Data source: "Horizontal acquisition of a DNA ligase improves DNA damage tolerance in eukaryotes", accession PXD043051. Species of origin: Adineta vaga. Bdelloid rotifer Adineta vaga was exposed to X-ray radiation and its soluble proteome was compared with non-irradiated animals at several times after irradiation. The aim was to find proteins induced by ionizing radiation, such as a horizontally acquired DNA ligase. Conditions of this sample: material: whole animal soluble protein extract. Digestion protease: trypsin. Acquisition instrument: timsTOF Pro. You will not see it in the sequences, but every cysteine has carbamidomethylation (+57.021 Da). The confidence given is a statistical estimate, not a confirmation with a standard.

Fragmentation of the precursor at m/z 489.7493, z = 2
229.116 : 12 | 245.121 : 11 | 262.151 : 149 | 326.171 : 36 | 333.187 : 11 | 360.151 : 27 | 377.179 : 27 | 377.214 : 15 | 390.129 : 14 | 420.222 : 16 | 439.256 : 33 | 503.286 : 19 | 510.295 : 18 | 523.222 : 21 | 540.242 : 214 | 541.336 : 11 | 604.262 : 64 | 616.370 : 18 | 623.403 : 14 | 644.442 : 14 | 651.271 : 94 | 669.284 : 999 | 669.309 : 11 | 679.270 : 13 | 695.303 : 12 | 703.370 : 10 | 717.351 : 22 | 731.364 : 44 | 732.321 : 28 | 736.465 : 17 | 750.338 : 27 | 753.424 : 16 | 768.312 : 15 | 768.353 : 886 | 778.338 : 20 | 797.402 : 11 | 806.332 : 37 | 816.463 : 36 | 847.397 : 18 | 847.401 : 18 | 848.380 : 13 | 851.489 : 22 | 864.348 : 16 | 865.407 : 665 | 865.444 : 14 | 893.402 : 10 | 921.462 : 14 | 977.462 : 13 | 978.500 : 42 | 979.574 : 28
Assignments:
y2 +SR: 262.151
y3 +D: 377.179
y4 +Y: 540.242
y5 +E: 669.284
y6 +V: 768.353
y7 +P: 865.407
b4: 439.256
b6 +YD: 717.351
y2-NH3: 245.121
y3-NH3: 360.151
y5-H2O: 651.271
y6-H2O: 750.338
y7-H2O: 847.397
y7-NH3: 848.380
PVE internal: 326.171
PVEYD internal: 604.262
Call: LPVEYDSR
Conf.: high, 99%
Other contenders: -
Calculated mass: 977.4818 Da; Precursor mass error: +2.3 ppm; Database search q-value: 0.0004; Neutral mass: 977.484 Da